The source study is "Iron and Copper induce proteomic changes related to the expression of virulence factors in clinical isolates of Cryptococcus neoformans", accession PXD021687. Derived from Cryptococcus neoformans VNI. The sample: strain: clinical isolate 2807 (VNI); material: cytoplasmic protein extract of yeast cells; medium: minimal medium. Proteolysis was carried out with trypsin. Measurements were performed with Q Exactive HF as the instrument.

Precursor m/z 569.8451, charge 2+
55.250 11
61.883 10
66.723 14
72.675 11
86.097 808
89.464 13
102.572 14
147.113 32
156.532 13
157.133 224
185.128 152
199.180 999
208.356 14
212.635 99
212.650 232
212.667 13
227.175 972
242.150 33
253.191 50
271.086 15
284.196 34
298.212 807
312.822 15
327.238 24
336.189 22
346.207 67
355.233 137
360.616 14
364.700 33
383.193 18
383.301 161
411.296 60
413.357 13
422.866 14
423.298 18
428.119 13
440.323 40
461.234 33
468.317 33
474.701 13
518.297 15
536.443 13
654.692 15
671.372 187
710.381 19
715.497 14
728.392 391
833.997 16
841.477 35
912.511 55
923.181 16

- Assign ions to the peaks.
  y1 +K (147.113) | y3 +QA (346.207) | y4 +D (461.234) | y6 +PL (671.372) | y6(2+) (336.189) | y7 +G (728.392) | y7(2+) (364.700) | y8 +I (841.477) | y9 +A (912.511) | b2 +LL (227.175) | b3 +A (298.212) | b4 +I (411.296) | b5 +G (468.317) | y7-18 (710.381) | a2 (199.180) | a4 (383.301) | a5 (440.323) | internal LA-28 (157.133) | internal LA (185.128) | internal AIG (242.150) | internal LAIG (355.233) | internal GPLD (383.193) | imm(L/I) (86.097)

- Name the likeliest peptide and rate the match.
  LLAIGPLDQAK [99%]

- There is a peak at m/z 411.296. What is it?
  m/z 411.296 is assigned as b4, that is, the first 4 residues (LLAI), charge 1+.

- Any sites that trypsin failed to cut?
  No.

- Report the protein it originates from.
  Pyruvate carboxylase (CNAG_05907, J9VP17), residues 1086 to 1096.

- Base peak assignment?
  The peak at m/z 199.180 is the ion a2, which here means the first 2 residues (LL), charge 1+, minus CO.